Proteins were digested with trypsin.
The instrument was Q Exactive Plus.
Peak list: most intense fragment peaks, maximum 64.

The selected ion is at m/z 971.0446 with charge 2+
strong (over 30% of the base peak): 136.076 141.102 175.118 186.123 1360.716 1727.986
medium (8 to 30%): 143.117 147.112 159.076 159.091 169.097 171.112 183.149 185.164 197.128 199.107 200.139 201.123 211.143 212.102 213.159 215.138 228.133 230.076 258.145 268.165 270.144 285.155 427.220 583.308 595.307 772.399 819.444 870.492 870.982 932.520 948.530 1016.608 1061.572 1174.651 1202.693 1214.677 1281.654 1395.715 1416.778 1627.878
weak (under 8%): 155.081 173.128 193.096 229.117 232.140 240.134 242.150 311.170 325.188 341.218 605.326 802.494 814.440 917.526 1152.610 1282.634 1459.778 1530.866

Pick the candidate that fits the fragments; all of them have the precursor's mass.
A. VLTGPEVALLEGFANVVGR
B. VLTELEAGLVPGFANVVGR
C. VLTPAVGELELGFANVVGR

Candidate C. Matched b and y fragment ions: 8 for A, 6 for B and 11 for C.

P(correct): 0.99
Explained peaks:
y(1)	175.118
a(2)	185.164
b(2)	213.159
int(AVG)	228.133
y(2)	232.140
int(PAV)	268.165
int(TPA)	270.144
int(ANV)	285.155
int(PAVG)	325.188
y(16)^2+	814.440
y(8)	819.444
y(9)	932.520
y(10)	1061.572
y(11)	1174.651
y(13)	1360.716
y(14)	1459.778
y(16)	1627.878